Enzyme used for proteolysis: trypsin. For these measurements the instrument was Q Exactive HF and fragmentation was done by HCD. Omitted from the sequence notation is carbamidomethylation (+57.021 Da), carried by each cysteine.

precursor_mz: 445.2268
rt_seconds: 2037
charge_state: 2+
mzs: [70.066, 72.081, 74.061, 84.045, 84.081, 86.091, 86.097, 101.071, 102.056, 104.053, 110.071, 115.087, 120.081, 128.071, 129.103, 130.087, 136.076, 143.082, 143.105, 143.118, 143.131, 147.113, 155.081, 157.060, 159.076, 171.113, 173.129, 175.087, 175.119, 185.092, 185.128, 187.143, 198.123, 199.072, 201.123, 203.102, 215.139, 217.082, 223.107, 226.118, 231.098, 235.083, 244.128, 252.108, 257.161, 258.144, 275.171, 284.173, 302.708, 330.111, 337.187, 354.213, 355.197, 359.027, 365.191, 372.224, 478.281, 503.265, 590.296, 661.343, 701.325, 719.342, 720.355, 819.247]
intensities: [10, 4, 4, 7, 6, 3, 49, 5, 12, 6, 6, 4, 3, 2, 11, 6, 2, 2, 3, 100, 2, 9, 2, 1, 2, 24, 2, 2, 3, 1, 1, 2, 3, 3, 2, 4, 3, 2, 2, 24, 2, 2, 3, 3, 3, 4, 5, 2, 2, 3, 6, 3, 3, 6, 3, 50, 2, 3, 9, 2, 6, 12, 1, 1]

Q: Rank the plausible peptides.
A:
1) GLESMPQK (0.99)

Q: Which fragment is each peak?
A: imm(P) at 70.066, imm(E-18) at 84.045, imm(K-17) at 84.081, imm(L/I) at 86.097, imm(Q) at 101.071, imm(E) at 102.056, imm(M) at 104.053, y1-18 at 129.103, y1-17 at 130.087, a2 at 143.118, y1 at 147.113, b2 at 171.113, int. PQ-28 at 198.123, int. ES-18 at 199.072, int. ES at 217.082, int. PQ at 226.118, y2-18 at 257.161, y2-17 at 258.144, y2 at 275.171, y3-18 at 354.213, y3-17 at 355.197, y3 at 372.224, y4 at 503.265, y5 at 590.296, y6-18 at 701.325, y6 at 719.342

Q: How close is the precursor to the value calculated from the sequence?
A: The calculated m/z is 445.2260, so the error is +1.7 ppm.

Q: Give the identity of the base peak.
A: At m/z 143.118: a2, corresponding to the first 2 residues (GL), charge 1+, minus CO.

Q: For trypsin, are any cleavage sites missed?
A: Missed cleavages: none.